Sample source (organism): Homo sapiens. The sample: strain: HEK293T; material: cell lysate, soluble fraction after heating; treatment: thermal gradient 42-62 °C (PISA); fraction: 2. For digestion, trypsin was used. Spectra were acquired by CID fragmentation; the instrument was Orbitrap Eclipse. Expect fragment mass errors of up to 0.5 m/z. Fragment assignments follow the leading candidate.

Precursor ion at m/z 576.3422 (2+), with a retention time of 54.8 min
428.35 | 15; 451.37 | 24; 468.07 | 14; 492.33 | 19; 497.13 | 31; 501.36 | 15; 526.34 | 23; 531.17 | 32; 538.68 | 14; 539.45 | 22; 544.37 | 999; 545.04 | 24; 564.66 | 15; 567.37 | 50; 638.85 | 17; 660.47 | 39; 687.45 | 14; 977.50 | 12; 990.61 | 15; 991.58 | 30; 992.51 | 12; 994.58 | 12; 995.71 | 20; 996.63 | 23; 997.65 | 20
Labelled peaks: b3 +(tmtpro)-LLE at 660.47, p-H2O^2 at 567.37
Leading candidate: (tmtpro)-LLEM(ox)GLR, probability 0.90
Modified residues: a TMTpro tag on the N-terminus and oxidation on M4 | Calculated monoisotopic mass: 1150.6705 Da | Mass error: -0.5 ppm | Bonds covered: 1 of 6 | Protein: Nicotinate phosphoribosyltransferase (NAPRT, Q6XQN6) | Protein positions: 165-171 | Species: Homo sapiens | Neutral mass: 1150.670 Da | Stretches of unproven order: L1-E3, M4-R7